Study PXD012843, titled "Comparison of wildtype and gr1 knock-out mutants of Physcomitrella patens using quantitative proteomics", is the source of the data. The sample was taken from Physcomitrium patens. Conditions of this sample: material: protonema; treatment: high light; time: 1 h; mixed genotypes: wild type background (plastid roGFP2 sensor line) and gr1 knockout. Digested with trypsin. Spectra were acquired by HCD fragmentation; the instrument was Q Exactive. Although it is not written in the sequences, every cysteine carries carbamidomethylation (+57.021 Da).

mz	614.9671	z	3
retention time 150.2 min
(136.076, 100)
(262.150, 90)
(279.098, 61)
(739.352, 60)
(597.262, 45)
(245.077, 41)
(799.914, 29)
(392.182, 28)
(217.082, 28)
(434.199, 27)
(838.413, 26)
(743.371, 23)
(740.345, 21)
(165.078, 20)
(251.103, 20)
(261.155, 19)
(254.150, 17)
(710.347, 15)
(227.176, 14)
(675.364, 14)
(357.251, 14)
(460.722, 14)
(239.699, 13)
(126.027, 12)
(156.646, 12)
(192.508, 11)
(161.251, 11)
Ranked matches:
1) DEIIRFEETLYGDSR [90%]
Formula: C80H123N21O29 | Intensity explained: 52% | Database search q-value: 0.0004 | Stretches of unproven order: D1-E2, I4-T9, G12-D13, S14-R15
Assigned peaks: 136.076 -> immonium Y | 217.082 -> a2 | 227.176 -> int(II) | 245.077 -> b2 | 262.150 -> y2 | 434.199 -> y4 | 597.262 -> y5 | 710.347 -> y6 | 743.371 -> y12^2+ | 799.914 -> y13^2+